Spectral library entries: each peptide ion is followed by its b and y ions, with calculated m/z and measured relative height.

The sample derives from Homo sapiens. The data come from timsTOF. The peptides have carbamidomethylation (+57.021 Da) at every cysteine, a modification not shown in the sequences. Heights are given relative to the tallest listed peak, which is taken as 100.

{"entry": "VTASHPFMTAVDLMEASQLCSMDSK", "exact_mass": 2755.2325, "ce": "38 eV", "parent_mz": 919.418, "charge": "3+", "mz": [480.2122, 567.2443, 629.3002, 685.8423, 727.2750, 750.3306, 815.8839, 840.3590, 851.4024, 968.4176, 1055.4496, 1255.5293], "int": [83.01, 33.33, 45.75, 56.88, 28.76, 100.00, 86.91, 19.60, 49.02, 45.75, 45.75, 16.35], "assignment": ["y4", "y5", "b12++", "b13++", "y6", "y13++", "b15++", "y7", "b16++", "y8", "y9", "y11"]}

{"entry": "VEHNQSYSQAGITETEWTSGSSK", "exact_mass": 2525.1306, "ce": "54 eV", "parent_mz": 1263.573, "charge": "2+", "mz": [465.2303, 480.2201, 695.3107, 752.3574, 858.3741, 982.4476, 1201.5232, 1212.5378], "int": [100.00, 75.00, 62.50, 89.99, 12.50, 36.25, 27.49, 54.98], "assignment": ["y5", "b4", "b6", "y7", "b7", "y9", "b11", "y11"]}

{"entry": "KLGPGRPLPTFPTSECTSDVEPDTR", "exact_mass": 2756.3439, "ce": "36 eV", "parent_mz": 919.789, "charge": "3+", "mz": [488.2463, 582.8480, 617.2889, 716.3574, 725.4142, 797.3385, 819.5200, 831.3843, 918.4163, 920.4747, 1135.5597, 1241.5996, 1496.6169], "int": [71.73, 52.54, 64.65, 94.97, 65.67, 75.78, 70.70, 55.57, 69.68, 100.00, 94.97, 66.65, 31.32], "assignment": ["y4", "b11++", "y5", "y6", "b14++", "y14++", "b8", "y7", "y8", "b17++", "b21++", "b23++", "y13"]}

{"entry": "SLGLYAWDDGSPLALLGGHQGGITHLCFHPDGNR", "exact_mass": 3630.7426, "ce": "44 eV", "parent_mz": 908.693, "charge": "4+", "mz": [258.1448, 346.1833, 371.2289, 534.2922, 558.2562, 558.2631, 605.3293, 626.7856, 677.3094, 695.3220, 790.8730, 951.9424, 980.4532, 1002.4210, 1036.9952, 1078.4840, 1083.5343, 1093.5372, 1129.0558, 1185.5978, 1234.1243, 1306.1510, 1363.6644], "int": [36.21, 61.23, 12.07, 100.00, 61.23, 41.38, 18.97, 73.29, 56.88, 22.41, 47.41, 65.53, 75.88, 74.12, 30.18, 36.21, 46.56, 8.62, 60.35, 29.32, 53.47, 33.62, 87.06], "assignment": ["b3", "y3", "b4", "b5", "y9++", "y5", "b6", "y10++", "y11++", "y6", "y14++", "y17++", "y18++", "y8", "y19++", "b10", "b22++", "y20++", "y21++", "y22++", "y23++", "y25++", "y26++"]}

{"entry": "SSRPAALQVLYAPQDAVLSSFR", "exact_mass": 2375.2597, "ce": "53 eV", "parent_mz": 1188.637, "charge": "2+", "mz": [499.2623, 708.4039, 910.5105, 1023.5945, 1353.6797, 1354.7478], "int": [55.81, 100.00, 76.76, 54.64, 27.91, 33.72], "assignment": ["b5", "y6", "b9", "b10", "y12", "b13"]}

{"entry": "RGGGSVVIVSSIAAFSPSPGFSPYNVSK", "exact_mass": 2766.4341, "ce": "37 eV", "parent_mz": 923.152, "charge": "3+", "mz": [413.2507, 447.2562, 514.2732, 592.3433, 627.8619, 744.9121, 757.3698, 793.4385, 971.9809, 999.5582], "int": [40.14, 36.84, 31.57, 76.95, 100.00, 45.39, 50.63, 57.23, 31.57, 65.14], "assignment": ["b9++", "y4", "b6", "b13++", "b14++", "b16++", "y14++", "b17++", "y19++", "b11"]}

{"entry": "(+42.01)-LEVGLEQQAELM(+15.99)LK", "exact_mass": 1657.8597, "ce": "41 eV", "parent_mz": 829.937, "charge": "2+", "mz": [441.2344, 683.3610, 720.3961, 811.4196, 939.4782, 976.5132, 1275.6614], "int": [100.00, 63.82, 68.55, 27.61, 47.61, 26.66, 19.04], "assignment": ["b4", "b6", "y6", "b7", "b8", "y8", "y11"]}

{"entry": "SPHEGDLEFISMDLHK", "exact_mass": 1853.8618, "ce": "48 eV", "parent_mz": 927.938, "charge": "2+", "mz": [284.1717, 322.1510, 397.2558, 451.1936, 512.2827, 623.2420, 730.3552, 736.3260, 843.4393, 865.3687, 990.5077, 1119.5503], "int": [63.04, 78.27, 94.58, 66.31, 9.78, 100.00, 41.31, 44.56, 11.96, 26.10, 40.21, 44.56], "assignment": ["y2", "b3", "y3", "b4", "y4", "b6", "y6", "b7", "y7", "b8", "y8", "y9"]}

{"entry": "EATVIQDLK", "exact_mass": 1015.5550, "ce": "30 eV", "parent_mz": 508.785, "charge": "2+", "mz": [201.0870, 260.1969, 375.2238, 503.2824, 616.3665, 715.4349, 816.4825, 887.5197], "int": [32.47, 28.27, 25.12, 60.74, 100.00, 51.86, 47.12, 27.22], "assignment": ["b2", "y2", "y3", "y4", "y5", "y6", "y7", "y8"]}

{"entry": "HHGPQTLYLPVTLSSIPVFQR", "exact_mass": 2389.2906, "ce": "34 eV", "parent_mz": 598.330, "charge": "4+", "mz": [275.1251, 279.1326, 303.1775, 323.6872, 329.6564, 332.1466, 380.2292, 386.1985, 450.2459, 467.7301, 524.2722, 549.3143, 557.2579, 572.7985, 574.3271, 622.3328, 646.3671, 658.3056, 672.8566, 728.9297, 729.3986, 759.4512, 771.3896, 846.4832, 933.5153, 934.4530, 1046.5994, 1047.5370, 1147.6470, 1243.6582, 1343.7682, 1344.7059], "int": [4.12, 6.10, 5.11, 5.68, 11.85, 6.25, 7.88, 9.72, 14.98, 14.62, 15.41, 19.45, 5.89, 13.92, 1.63, 4.12, 100.00, 16.39, 9.80, 6.10, 5.39, 4.82, 20.30, 8.59, 12.78, 9.94, 5.39, 12.28, 3.97, 2.48, 2.70, 1.70], "assignment": ["b2", "b5++", "y2", "y5++", "b6++", "b3", "y6++", "b7++", "y3", "b8++", "b9++", "y4", "b5", "b10++", "y10++", "b11++", "y5", "b6", "b12++", "y13++", "b13++", "y6", "b7", "y7", "y8", "b8", "y9", "b9", "y10", "b11", "y12", "b12"]}

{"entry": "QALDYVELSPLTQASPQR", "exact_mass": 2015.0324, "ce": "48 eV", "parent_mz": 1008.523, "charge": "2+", "mz": [400.2303, 428.2140, 487.2623, 558.2994, 591.2773, 686.3580, 690.3457, 787.4057, 819.3883, 932.4724, 997.5425, 1084.5746, 1197.6586, 1326.7012], "int": [30.37, 94.92, 69.63, 73.44, 29.13, 24.05, 31.64, 100.00, 43.04, 65.82, 68.36, 25.32, 44.31, 58.25], "assignment": ["y3", "b4", "y4", "y5", "b5", "y6", "b6", "y7", "b7", "b8", "y9", "y10", "y11", "y12"]}

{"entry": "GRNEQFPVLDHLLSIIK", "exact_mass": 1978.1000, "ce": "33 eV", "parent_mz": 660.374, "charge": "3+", "mz": [412.2737, 457.2154, 460.3130, 469.7871, 573.3970, 585.2739, 624.3897, 647.3204, 686.4811, 732.3423, 803.9205, 928.4636, 938.5670, 1051.6510, 1156.5746], "int": [58.01, 29.00, 32.71, 54.30, 36.43, 100.00, 40.11, 46.92, 24.07, 5.55, 43.21, 43.82, 45.07, 60.50, 6.17], "assignment": ["y7++", "b4", "y4", "y8++", "y5", "b5", "y11++", "b11++", "y6", "b6", "b14++", "b8", "y8", "y9", "b10"]}

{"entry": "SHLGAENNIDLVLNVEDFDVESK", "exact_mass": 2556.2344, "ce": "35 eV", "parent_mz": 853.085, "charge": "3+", "mz": [462.2558, 534.2482, 632.3200, 745.8835, 823.3693, 867.9434, 968.4207, 1051.4803, 1067.4891, 1181.5321, 1263.6328], "int": [39.31, 59.81, 96.58, 76.90, 62.40, 100.00, 35.89, 11.11, 59.81, 31.62, 29.91], "assignment": ["y4", "y9++", "b12++", "b14++", "b8", "y15++", "y8", "b10", "y9", "y10", "b12"]}

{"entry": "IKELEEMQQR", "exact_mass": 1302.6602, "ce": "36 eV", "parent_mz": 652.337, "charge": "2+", "mz": [303.1775, 484.3130, 562.2766, 613.3555, 691.3192, 820.3618, 933.4459, 1062.4884], "int": [93.80, 100.00, 88.67, 98.97, 82.47, 48.46, 68.02, 72.17], "assignment": ["y2", "b4", "y4", "b5", "y5", "y6", "y7", "y8"]}